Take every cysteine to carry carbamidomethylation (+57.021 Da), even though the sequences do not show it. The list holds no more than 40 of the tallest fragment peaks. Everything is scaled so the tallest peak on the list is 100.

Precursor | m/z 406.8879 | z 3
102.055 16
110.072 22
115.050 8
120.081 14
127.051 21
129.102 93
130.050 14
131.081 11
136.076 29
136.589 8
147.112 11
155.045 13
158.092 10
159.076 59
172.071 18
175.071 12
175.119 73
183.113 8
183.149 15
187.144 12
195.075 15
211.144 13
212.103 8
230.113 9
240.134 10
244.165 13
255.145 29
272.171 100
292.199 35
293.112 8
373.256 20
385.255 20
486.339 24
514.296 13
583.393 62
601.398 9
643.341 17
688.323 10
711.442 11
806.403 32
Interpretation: GNIKYEEIPR, secure, 99%
Calculated mass: 1217.6404 Da; Precursor mass error: +1.2 ppm; Intensity explained: 46%; Cleavages seen: 7 of 9; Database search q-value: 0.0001; Source protein: Fatty acid synthase subunit alpha (cel-1, V5IMT9); Residues: 501-510; Protein's organism: Neurospora crassa
Fragment annotation: 272.171 (y2), 175.119 (y1), 806.403 (y6), 136.076 (Y immonium), 255.145 (y2-NH3), 385.255 (y3), 172.071 (b2), 643.341 (y5), 102.055 (E immonium), 183.149 (internal IP-CO), 155.045 (b2-NH3), 514.296 (y4), 211.144 (internal IP), 688.323 (b6-NH3), 158.092 (y1-NH3), 136.589 (y2++), 293.112 (internal YE)

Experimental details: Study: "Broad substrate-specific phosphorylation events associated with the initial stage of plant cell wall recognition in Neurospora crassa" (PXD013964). The sample under study is from Neurospora crassa. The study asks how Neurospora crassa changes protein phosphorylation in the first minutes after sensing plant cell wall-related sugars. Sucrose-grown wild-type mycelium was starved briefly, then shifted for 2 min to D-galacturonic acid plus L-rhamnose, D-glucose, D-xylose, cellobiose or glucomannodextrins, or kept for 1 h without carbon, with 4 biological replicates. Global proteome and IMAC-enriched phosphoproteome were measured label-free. Conditions of this sample: strain: FGSC 2489; genotype: wild type; medium: Vogel's salts, pre-grown on 2% sucrose; treatment: glucomannodextrins; dose: 2 mM; time: 2 minute. Enzymatic digestion was performed using trypsin. Run on Q Exactive.